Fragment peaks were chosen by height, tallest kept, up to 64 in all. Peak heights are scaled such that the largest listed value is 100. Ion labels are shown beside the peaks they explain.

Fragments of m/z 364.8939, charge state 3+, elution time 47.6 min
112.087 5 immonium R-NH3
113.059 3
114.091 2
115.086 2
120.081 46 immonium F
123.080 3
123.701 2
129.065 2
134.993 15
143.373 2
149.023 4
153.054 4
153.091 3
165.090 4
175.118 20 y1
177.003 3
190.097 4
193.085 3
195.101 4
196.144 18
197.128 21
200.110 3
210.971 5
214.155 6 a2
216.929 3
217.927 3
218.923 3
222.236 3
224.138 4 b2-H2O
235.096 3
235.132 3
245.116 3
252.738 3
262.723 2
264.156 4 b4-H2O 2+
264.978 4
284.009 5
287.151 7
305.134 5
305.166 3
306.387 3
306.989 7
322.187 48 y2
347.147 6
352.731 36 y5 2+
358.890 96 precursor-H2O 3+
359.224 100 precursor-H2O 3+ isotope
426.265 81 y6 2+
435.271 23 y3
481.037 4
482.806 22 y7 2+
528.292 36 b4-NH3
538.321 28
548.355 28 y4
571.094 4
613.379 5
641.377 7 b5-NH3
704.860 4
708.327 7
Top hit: QLFRILFR
Match confidence: 99%
Modifications: none; Chemical formula: C53H85N15O10; Calculated mass: 1091.6604 Da; Precursor mass error: -0.5 ppm; Precursor neutral mass: 1091.660 Da; Stretches of unproven order: none

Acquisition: The origin of the sample is Homo sapiens. The proteins underwent trypsin digestion. Fragmentation technique: HCD.